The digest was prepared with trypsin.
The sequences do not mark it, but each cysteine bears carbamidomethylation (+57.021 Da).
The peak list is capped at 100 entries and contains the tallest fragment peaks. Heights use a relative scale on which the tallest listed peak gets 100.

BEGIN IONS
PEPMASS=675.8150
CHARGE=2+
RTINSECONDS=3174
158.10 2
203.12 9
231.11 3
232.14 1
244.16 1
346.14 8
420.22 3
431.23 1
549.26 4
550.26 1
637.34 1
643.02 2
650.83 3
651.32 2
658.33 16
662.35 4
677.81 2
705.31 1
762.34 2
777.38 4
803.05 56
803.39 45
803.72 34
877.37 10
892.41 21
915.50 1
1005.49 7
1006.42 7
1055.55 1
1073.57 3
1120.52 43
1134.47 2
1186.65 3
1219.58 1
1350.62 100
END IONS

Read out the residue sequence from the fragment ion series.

In neutral form, the 2+ precursor at m/z 675.8150 has a mass of 1349.615 Da.

Reading the y ions from the C-terminus, with water plus a proton (19.018) as the start:
y2 232.14: +213.12 = maybe G + R, or N + V; order not shown
y4 420.22: +188.08 = maybe G + M, or S + T; order not shown
y5 549.26: +129.04 = E
y6 662.35: +113.09 = L/I
y7 777.38: +115.03 = D
y8 892.41: +115.03 = D
y9 1005.49: +113.08 = L/I
y10 1120.52: +115.03 = D
y11 1219.58: +99.06 = V
Taking the last y ion from MH+ leaves 131.04 = M

b ladder, read from the N-terminal end, beginning with a proton (1.007):
b2 231.11: +230.10 = maybe E + T, or M + V; order not shown
b3 346.14: +115.03 = D

From these steps alone: MVDLDDLE{188.08}{213.12}. Mass does not tell L from I, so L stands for either.

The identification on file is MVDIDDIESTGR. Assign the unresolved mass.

Gap 188.08 -> ST (188.080)
Gap 213.12 -> GR (213.123)
The whole peptide comes to 1349.613 Da, against 1349.615 measured.

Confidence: 0.99
Peak assignments: y2 +GR (232.14), y4 +ST (420.22), y5 +E (549.26), y6 +I (662.35), y7 +D (777.38), y8 +D (892.41), y9 +I (1005.49), y10 +D (1120.52), y11 +V (1219.58), b2 +MV (231.11), b3 +D (346.14), y1-NH3 (158.10), a2 (203.12), prec (1350.62)